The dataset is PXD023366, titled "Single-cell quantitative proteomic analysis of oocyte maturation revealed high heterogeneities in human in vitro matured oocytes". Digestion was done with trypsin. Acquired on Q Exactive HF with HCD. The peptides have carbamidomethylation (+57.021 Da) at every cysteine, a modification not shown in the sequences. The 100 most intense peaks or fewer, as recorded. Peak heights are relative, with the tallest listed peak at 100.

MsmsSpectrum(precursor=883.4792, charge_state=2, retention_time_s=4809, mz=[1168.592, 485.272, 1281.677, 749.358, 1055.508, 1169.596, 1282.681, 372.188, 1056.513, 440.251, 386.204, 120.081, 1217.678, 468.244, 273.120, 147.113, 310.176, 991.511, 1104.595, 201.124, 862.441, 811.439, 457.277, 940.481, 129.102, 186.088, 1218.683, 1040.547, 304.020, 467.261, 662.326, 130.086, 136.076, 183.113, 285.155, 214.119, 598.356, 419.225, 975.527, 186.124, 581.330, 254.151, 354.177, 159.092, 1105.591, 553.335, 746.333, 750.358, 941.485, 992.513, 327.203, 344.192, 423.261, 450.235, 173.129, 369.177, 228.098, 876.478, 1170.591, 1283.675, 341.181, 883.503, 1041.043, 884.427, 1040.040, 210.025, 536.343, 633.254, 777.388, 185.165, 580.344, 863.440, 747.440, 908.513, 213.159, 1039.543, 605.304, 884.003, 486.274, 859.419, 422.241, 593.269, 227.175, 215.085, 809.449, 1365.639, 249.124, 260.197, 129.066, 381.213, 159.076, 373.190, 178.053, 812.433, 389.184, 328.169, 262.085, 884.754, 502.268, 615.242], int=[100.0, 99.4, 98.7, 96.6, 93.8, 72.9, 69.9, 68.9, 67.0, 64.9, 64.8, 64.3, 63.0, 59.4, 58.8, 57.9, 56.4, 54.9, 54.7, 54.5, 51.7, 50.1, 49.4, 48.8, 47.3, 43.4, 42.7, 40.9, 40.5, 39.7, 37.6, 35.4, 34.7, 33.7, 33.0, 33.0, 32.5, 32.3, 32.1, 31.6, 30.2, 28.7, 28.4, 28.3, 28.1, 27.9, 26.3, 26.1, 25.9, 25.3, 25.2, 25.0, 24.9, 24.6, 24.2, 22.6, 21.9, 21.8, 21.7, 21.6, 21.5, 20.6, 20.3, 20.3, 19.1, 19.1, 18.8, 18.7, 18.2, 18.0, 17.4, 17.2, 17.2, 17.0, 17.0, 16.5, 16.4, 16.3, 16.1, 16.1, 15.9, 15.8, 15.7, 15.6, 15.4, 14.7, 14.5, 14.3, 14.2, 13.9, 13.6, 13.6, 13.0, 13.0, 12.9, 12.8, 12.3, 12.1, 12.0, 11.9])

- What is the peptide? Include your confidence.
  LSANVLLDEGAM(ox)LLYK
Confidence in the match: secure

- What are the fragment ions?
  1168.592 y(10), 485.272 b(5), 1281.677 y(11), 1055.508 y(9), 1169.596 y(10) M+1, 1282.681 y(11) M+1, 372.188 int SANV, 1056.513 y(9) M+1, 386.204 b(4), 1217.678 y(11)-CH4SO, 468.244 b(5)-NH3, 273.120 int SAN, 147.113 y(1), 310.176 y(2), 991.511 y(9)-CH4SO, 1104.595 y(10)-CH4SO, 201.124 b(2), 811.439 y(7), 457.277 a(5), 940.481 y(8), 129.102 y(1)-H2O, 1218.683 y(11)-CH4SO M+1, 467.261 b(5)-H2O, 130.086 y(1)-NH3, 136.076 Y immonium, 183.113 b(2)-H2O, 285.155 int ANV, 598.356 b(6), 581.330 b(6)-NH3, 254.151 b(3)-H2O, 1105.591 y(10)-CH4SO M+1, 941.485 y(8) M+1, 992.513 y(9)-CH4SO M+1, 327.203 int NVL, 423.261 y(3), 173.129 a(2), 369.177 b(4)-NH3, 876.478 y(8)-CH4SO, 1170.591 y(10) M+2, 1283.675 y(11) M+2, 536.343 y(4), 580.344 b(6)-H2O, 747.440 y(7)-CH4SO, 486.274 b(5) M+1, 373.190 int SANV M+1, 389.184 int GAM(ox)L

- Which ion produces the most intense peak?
  The peak at m/z 1168.592 comes from y(10), that is, the last 10 residues (LDEGAMLLYK), charge 1+.

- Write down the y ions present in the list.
  y1, y2, y3, y4, y7, y8, y9, y10 and y11.